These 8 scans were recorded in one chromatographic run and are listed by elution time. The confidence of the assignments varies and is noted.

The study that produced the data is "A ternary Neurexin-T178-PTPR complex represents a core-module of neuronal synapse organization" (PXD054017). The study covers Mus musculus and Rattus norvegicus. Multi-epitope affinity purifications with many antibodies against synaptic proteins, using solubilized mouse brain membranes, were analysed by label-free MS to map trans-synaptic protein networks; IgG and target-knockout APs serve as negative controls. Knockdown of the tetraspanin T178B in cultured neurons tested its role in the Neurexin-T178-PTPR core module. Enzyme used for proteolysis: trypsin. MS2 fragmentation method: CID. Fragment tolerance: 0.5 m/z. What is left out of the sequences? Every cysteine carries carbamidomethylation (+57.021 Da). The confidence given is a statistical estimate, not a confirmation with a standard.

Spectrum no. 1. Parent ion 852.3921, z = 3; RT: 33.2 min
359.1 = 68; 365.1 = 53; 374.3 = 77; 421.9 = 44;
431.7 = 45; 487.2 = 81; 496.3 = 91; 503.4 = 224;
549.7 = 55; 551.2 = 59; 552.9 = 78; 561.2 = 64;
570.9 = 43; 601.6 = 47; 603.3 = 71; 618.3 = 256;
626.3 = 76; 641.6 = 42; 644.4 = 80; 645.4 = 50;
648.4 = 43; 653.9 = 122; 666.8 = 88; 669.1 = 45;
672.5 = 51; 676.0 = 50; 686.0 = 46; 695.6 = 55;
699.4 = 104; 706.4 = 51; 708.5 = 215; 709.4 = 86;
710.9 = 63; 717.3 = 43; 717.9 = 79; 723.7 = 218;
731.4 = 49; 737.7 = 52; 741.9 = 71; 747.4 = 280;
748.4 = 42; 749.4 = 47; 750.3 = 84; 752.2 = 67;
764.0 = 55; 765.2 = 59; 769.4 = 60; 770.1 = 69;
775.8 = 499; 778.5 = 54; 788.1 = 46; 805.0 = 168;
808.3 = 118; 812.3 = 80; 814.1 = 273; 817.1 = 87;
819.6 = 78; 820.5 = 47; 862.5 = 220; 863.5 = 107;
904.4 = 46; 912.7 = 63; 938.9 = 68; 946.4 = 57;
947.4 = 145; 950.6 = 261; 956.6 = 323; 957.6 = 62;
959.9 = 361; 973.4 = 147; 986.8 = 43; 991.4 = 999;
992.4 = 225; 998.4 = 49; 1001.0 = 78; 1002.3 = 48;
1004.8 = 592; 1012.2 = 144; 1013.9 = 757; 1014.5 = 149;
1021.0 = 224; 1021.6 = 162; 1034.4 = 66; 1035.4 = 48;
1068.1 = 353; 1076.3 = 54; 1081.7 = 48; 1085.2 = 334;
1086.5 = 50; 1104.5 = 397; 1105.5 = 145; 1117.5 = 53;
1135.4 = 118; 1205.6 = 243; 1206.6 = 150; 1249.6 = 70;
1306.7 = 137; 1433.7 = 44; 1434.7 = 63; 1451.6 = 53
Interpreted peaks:
503.4 y4
618.3 y5 +D
747.4 y6 +E
862.5 y7 +D
991.4 y8 +E
496.3 y8^2+
1104.5 y9 +I
1205.6 y10 +T
1306.7 y11 +T
653.9 y11^2+
710.9 y12^2+ +N
805.0 y14^2+ +ST
956.6 y17^2+ +SSE
1021.0 y18^2+ +E
1085.2 y19^2+ +K
723.7 y19^3+
775.8 y21^3+ +GV
814.1 y22^3+ +D
731.4 b7
947.4 b9 +SE
1034.4 b10 +S
1135.4 b11 +T
1249.6 b12 +N
1451.6 b14 +TT
973.4 y8-H2O
1086.5 y9-H2O
626.3 b6-H2O
1117.5 b11-H2O
666.8 b13-H2O^2+
487.2 a5
748.4 y6 isotope
863.5 y7 isotope
992.4 y8 isotope
1035.4 b10 isotope
1105.5 y9 isotope
1206.6 y10 isotope
Candidates:
#1 N(+0.98)DGVKESSESTNTTIEDEDTKVR, probability 0.95
Formula: C101H167N29O48
Mass error: +1.0 ppm
Matched intensity: 52%

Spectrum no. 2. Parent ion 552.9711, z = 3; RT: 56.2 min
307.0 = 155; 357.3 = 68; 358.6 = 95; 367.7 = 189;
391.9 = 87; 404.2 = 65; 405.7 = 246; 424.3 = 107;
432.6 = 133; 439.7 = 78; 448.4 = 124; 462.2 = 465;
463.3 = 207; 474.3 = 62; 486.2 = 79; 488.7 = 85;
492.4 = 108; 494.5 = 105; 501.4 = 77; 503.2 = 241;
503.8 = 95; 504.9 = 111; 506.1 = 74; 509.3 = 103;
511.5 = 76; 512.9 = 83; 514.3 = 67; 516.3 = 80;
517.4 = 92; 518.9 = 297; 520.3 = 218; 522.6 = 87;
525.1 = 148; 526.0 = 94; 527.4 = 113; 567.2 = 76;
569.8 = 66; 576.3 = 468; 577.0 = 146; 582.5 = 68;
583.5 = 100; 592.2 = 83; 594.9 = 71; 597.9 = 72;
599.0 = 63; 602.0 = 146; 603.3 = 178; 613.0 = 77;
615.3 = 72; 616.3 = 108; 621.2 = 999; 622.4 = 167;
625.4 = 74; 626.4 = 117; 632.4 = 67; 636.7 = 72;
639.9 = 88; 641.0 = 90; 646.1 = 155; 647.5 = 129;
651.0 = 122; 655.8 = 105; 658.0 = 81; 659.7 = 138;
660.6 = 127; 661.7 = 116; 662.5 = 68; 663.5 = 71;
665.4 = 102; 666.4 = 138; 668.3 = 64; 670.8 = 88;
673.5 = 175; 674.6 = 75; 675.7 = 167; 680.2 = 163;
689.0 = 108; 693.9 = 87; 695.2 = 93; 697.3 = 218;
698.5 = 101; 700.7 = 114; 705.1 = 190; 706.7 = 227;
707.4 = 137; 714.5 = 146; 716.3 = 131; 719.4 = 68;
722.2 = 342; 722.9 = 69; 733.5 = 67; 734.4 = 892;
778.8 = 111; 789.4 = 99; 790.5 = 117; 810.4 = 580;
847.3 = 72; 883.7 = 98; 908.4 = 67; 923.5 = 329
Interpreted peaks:
307.0 y2 +CK
621.2 y5 +ASK(+27.99)
734.4 y6 +L
424.3 y7^2+ +L
651.0 y11^2+
357.3 b3 +DLK
697.3 b6 +PEN
810.4 b7 +L
405.7 b7^2+
923.5 b8 +L
462.2 b8^2+
518.9 b9^2+ +L
597.9 b11^2+ +AS
603.3 y5-H2O
716.3 y6-H2O
622.4 y5 isotope
Candidates:
#1 DLKPENLLLASK(+27.99)CK, probability 0.70
#2 DLKPENLLLAS(+27.99)KCK, probability 0.15
Too few site-determining ions to place the modification firmly.

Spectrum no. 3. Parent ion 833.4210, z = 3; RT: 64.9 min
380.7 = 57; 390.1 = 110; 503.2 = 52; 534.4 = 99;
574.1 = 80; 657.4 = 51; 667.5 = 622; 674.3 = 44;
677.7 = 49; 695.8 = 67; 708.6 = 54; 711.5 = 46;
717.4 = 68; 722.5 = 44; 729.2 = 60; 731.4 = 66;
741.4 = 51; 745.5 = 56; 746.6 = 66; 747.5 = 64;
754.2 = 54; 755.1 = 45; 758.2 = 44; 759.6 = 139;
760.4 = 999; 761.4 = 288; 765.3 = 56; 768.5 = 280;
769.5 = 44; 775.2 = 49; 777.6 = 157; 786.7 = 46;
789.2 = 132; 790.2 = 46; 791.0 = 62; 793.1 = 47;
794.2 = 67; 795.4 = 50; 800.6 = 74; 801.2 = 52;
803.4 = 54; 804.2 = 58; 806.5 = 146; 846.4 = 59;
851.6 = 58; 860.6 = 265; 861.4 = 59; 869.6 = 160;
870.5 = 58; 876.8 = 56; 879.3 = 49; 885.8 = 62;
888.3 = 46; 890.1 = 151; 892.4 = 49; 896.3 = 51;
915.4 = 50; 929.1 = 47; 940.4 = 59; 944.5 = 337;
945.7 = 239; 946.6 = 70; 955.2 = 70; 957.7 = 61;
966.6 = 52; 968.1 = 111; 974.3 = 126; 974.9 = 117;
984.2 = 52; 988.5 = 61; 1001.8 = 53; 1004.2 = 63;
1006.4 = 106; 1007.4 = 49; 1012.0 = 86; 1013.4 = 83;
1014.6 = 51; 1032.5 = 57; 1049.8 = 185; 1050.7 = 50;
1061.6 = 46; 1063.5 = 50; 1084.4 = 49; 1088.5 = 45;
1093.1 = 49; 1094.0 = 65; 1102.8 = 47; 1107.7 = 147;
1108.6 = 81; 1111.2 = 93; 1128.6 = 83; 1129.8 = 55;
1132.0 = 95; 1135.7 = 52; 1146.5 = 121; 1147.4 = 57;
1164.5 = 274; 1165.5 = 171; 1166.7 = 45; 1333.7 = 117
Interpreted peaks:
534.4 y4
760.4 y6 +PE
944.5 y8 +IA
1107.7 y9 +Y
1333.7 y11 +PE
667.5 y11^2+
1061.6 y18^2+
1111.2 y19^2+ +V
846.4 b7
1006.4 b8 +C
1063.5 b9 +G
1164.5 b10 +T
695.8 b12^2+ +PE
777.6 b13^2+ +Y
869.6 b15^2+ +IA
1088.5 b19^2+
988.5 b8-H2O
768.5 b13-H2O^2+
860.6 b15-H2O^2+
761.4 y6 isotope
1007.4 b8 isotope
1108.6 y9 isotope
1165.5 b10 isotope
Candidates:
#1 EFVDKQVCGTPEYIAPEVIFR isolated at M+1, probability 0.99
Formula: C114H173N27O34S
Matched intensity: 46%

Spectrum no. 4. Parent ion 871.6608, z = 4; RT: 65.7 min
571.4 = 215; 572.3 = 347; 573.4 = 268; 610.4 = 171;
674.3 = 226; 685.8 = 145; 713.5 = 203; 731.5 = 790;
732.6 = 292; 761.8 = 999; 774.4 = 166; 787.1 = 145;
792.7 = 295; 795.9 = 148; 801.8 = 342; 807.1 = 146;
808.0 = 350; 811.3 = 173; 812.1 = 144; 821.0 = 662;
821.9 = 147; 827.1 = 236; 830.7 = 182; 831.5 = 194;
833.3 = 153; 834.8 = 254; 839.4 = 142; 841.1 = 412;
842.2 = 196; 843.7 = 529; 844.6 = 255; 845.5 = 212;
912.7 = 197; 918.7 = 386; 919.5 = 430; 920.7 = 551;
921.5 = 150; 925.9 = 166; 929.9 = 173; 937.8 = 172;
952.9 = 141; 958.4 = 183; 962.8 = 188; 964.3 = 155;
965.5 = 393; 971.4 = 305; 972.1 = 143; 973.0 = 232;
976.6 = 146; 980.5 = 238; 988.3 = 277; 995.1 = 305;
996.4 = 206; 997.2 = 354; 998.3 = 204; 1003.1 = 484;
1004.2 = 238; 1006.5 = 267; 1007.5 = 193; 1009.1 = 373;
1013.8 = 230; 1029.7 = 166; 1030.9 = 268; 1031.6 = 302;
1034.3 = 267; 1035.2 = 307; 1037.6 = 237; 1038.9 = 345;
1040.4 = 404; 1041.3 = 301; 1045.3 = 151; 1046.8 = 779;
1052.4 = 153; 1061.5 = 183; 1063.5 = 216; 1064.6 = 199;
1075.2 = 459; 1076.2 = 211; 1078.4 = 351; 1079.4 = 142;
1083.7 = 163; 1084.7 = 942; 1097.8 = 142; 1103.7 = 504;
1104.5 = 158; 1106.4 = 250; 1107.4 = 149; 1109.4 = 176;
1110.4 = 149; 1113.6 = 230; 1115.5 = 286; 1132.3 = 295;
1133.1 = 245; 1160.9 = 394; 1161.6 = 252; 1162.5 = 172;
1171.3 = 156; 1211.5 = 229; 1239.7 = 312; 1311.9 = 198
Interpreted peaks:
674.3 y6
731.5 y7 +G
919.5 y9 +GM
1006.5 y10 +S
1063.5 y11 +G
996.4 b8
1109.4 b9 +L
1075.2 b18^2+
1103.7 b19^2+ +G
1132.3 b20^2+ +G
1160.9 b21^2+ +G
808.0 b22^3+ +T
1239.7 b23^2+ +G
1311.9 b25^2+ +SG
918.7 b26^3+ +M
971.4 b28^3+ +GT
732.6 y7 isotope
1007.5 y10 isotope
1110.4 b9 isotope
Candidates:
#1 KESESCDCLQGFQLTHS(+27.99)LGGGTGSGMGTLLISK, probability 0.35
#2 KESESCDCLQGFQLT(+27.99)HSLGGGTGSGMGTLLISK, probability 0.25
#3 KESESCDCLQGFQLTHSLGGGT(+27.99)GSGMGTLLISK, probability 0.10
#4 KES(+27.99)ESCDCLQGFQLTHSLGGGTGSGMGTLLISK, probability 0.05
Too few site-determining ions to place the modification firmly.

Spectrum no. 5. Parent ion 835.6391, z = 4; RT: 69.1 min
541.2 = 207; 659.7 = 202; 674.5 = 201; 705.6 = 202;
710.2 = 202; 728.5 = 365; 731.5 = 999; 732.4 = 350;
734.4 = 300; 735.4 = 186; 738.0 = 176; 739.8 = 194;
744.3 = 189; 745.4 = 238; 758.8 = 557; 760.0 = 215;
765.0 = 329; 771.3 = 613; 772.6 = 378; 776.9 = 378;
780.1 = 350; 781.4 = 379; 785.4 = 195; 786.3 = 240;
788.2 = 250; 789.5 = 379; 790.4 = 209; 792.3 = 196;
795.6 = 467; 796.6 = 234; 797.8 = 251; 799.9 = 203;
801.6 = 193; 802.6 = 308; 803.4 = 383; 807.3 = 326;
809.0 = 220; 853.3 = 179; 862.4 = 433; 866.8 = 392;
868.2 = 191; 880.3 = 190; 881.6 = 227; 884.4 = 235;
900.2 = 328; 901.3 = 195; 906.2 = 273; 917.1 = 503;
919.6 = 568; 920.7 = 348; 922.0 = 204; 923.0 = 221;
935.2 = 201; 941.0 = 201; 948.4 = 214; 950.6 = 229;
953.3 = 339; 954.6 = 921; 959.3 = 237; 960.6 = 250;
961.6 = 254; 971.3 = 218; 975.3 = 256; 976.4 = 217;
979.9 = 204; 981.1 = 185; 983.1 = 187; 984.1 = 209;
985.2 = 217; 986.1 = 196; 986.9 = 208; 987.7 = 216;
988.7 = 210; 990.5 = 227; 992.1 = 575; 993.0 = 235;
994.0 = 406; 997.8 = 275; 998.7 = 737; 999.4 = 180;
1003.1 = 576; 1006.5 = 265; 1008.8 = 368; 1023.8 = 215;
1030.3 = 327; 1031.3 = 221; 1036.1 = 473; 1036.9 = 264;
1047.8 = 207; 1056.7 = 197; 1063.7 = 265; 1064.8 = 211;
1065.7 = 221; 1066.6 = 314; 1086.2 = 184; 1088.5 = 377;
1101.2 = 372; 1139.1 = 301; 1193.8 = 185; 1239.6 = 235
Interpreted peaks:
674.5 y6
731.5 y7 +G
862.4 y8 +M
919.6 y9 +G
1006.5 y10 +S
1063.7 y11 +G
880.3 b7
1003.1 b17^2+
1088.5 b20^2+ +GGG
1139.1 b21^2+ +T
1239.6 b24^2+ +GSG
975.3 b8-H2O
732.4 y7 isotope
920.7 y9 isotope
1064.8 y11 isotope
Candidates:
#1 EAES(+27.99)CDCLQGFQLTHSLGGGTGSGMGTLLISK, probability 0.25
#2 (+27.99)-EAESCDCLQGFQLTHSLGGGTGSGMGTLLISK, probability 0.05
Too few site-determining ions to place the modification firmly.

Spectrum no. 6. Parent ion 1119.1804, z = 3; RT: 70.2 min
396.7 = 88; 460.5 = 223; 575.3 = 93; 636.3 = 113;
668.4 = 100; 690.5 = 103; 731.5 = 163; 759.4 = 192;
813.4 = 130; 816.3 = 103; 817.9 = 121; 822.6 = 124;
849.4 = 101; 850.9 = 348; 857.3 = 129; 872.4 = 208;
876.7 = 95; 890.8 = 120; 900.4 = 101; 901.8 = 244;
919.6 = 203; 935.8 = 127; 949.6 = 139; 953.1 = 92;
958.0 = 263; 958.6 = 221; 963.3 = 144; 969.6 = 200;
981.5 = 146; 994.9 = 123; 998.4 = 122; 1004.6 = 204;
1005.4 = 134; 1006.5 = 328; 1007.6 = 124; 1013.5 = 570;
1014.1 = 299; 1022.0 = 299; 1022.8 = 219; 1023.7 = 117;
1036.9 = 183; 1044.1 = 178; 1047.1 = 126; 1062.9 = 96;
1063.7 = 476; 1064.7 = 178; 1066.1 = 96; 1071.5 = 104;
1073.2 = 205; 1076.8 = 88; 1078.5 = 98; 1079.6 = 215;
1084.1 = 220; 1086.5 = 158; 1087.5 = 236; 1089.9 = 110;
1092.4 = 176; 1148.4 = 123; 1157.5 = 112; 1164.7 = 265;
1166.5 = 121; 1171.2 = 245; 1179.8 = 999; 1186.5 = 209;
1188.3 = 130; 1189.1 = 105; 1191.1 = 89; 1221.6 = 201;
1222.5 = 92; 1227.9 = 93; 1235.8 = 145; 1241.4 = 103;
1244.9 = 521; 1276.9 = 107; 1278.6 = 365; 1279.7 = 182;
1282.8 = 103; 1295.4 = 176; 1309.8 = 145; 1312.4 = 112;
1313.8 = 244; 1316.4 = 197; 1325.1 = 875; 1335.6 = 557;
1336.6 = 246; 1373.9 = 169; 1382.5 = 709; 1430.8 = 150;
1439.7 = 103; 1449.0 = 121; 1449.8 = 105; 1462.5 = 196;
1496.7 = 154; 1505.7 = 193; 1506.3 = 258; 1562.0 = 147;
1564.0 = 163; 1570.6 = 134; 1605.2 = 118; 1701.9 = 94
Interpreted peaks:
460.5 y4
731.5 y7 +GTL
919.6 y9 +GM
1006.5 y10 +S
1063.7 y11 +G
1164.7 y12 +T
1221.6 y13 +G
1278.6 y14 +G
1335.6 y15 +G
1564.0 y17 +S(+27.99)L
850.9 y18^2+ +H
901.8 y19^2+ +T
958.0 y20^2+ +L
1022.0 y21^2+ +Q
1188.3 y24^2+ +QGF
1244.9 y25^2+ +L
1325.1 y26^2+ +C
1382.5 y27^2+ +D
1462.5 y28^2+ +C
1570.6 y30^2+ +ES
981.5 b8
1166.5 b10 +QG
963.3 b8-H2O
1092.4 b9-NH3
1148.4 b10-H2O
1449.0 y16 or b28^2+
1007.6 y10 isotope
1064.7 y11 isotope
1222.5 y13 isotope
1279.7 y14 isotope
1336.6 y15 isotope
Candidates:
#1 ESESCDCLQGFQLTHS(+27.99)LGGGTGSGMGTLLISK, probability 0.80
#2 ESESCDCLQGFQLT(+27.99)HSLGGGTGSGMGTLLISK, probability 0.05
Too few site-determining ions to place the modification firmly.

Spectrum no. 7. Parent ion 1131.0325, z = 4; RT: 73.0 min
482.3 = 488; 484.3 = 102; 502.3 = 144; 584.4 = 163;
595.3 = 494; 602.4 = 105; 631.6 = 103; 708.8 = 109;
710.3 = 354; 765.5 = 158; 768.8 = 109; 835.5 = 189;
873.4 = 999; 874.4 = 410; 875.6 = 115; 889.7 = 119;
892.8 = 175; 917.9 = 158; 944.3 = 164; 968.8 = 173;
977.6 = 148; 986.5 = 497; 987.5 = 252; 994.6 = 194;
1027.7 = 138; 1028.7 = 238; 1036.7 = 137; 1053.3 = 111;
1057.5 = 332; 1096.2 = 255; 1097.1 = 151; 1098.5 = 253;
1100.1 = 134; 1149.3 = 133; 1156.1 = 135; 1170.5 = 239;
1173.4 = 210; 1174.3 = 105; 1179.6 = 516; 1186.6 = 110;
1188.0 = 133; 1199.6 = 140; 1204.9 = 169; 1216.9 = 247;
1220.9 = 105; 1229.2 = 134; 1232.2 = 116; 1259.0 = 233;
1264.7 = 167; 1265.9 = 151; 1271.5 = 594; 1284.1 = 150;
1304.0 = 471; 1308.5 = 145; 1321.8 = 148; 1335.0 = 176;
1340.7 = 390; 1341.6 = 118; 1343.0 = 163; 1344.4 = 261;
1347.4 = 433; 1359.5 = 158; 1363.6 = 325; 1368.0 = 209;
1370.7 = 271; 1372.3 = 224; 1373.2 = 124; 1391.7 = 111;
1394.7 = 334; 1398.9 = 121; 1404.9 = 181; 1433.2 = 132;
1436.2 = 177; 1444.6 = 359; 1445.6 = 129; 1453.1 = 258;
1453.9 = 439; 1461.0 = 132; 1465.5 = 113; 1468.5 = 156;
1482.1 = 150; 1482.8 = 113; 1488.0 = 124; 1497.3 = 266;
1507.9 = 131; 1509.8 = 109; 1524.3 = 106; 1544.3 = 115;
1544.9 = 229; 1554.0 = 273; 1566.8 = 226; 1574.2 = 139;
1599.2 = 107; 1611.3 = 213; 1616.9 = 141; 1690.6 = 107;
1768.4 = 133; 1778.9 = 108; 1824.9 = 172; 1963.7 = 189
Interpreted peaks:
482.3 y3 +CFR
595.3 y4 +I
710.3 y5 +D
873.4 y6 +Y
986.5 y7 +L
1057.5 y8 +A
1186.6 y9 +E
1778.9 y14
1170.5 y19^2+
1566.8 y26^2+
1340.7 y34^3+
502.3 b5
977.6 b18^2+
1149.3 b21^2+ +VEN(+0.98)
1199.6 b22^2+ +T
1321.8 b24^2+ +DE
1372.3 b25^2+ +T
1453.9 b26^2+ +Y
1497.3 b27^2+ +S
1554.0 b28^2+ +I
1611.3 b29^2+ +D
1768.4 b32^2+ +NEA
1824.9 b33^2+ +L
1444.6 b26-H2O^2+
1544.9 b28-H2O^2+
1363.6 b25-H2O^2+ or b25-NH3^2+
874.4 y6 isotope
987.5 y7 isotope
Candidates:
#1 VSDTVVEPYNATLSVHQLVEN(+0.98)TDETYSIDNEALYDICFR, probability 0.30
#2 VSDTVVEPYNATLSVHQ(+0.98)LVENTDETYSIDNEALYDICFR, probability 0.25
#3 VSDTVVEPYN(+0.98)ATLSVHQLVENTDETYSIDNEALYDICFR, probability 0.25
#4 VSDTVVEPYNATLSVHQLVENTDETYSIDN(+0.98)EALYDICFR, probability 0.10
Too few site-determining ions to place the modification firmly.

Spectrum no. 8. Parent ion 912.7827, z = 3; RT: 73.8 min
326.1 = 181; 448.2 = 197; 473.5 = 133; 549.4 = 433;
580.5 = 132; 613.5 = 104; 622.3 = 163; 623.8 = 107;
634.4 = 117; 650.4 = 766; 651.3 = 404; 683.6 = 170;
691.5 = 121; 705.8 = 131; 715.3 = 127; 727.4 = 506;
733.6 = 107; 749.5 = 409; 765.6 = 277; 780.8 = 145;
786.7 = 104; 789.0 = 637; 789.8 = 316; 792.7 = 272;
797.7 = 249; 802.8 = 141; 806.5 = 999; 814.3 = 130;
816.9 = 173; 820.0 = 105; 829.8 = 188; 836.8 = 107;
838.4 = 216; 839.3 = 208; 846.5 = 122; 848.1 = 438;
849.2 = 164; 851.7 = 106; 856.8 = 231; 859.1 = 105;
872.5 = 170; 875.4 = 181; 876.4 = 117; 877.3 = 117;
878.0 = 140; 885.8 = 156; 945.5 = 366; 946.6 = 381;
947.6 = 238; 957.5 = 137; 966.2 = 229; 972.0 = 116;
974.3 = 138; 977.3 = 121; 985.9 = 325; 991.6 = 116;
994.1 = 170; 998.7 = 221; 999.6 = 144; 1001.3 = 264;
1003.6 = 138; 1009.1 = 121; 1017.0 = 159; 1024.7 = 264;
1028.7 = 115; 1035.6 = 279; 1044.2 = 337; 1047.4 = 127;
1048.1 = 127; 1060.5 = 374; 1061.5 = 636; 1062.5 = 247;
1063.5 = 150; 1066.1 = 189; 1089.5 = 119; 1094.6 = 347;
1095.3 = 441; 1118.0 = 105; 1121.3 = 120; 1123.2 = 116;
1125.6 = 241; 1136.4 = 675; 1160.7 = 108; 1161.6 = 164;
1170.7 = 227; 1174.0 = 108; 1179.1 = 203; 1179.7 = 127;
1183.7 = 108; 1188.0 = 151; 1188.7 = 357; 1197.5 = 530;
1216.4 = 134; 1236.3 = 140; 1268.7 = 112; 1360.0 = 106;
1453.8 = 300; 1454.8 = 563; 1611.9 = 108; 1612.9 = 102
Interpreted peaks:
448.2 y3 +CLR
549.4 y4 +T
650.4 y5 +T
749.5 y6 +V
806.5 y7 +G
1125.6 y10 +TMS
816.9 y15^2+
1197.5 y22^2+
1453.8 b13
727.4 b13^2+
1611.9 b15 +SA
966.2 b18^2+ +TMS
1044.2 b20^2+ +GV
1094.6 b21^2+ +T
848.1 b16-H2O^2+
651.3 y5 isotope
1612.9 b15 isotope
Candidates:
#1 (+27.99)-LTTPTYGDLNHLVSATMSGVTTCLR, probability 0.35
#2 LT(+27.99)TPTYGDLNHLVSATMSGVTTCLR, probability 0.20
#3 LTT(+27.99)PTYGDLNHLVSATMSGVTTCLR, probability 0.20
#4 LTTPT(+27.99)YGDLNHLVSATMSGVTTCLR, probability 0.05
Too few site-determining ions to place the modification firmly.